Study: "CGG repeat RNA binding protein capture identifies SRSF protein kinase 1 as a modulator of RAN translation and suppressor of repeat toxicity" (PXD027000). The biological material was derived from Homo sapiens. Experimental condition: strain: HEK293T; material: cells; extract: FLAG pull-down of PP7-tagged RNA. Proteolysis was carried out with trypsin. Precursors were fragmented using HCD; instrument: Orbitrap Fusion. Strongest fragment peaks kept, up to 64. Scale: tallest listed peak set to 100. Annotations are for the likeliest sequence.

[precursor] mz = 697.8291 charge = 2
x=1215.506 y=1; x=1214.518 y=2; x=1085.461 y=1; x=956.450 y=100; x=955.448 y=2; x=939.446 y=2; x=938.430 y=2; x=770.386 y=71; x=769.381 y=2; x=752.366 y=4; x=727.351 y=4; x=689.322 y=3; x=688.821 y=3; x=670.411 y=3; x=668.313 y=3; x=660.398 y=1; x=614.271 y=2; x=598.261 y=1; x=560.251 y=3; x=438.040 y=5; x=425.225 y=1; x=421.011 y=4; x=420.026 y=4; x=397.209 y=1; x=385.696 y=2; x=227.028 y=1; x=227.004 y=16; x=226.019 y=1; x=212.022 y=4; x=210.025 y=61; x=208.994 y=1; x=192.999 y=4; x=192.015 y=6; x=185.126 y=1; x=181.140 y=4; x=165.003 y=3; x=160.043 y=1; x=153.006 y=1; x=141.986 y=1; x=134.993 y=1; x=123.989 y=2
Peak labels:
181.140	y(1) +R[Label:13C(6)]
614.271	y(5)
727.351	y(6) +L
1085.461	y(9) +DQD
425.225	b(3) +FR[Label:13C(6)]D
668.313	b(5) +QD
939.446	b(8) +LAS
1214.518	b(10) +C[Carbamidomethyl]D
688.821	prec-H2O²⁺
689.322	prec-NH3²⁺
Likeliest peptide: FR[Label:13C(6)]DQDLASC[Carbamidomethyl]DR[Label:13C(6)] 0.75
Observed mass: 1393.644 Da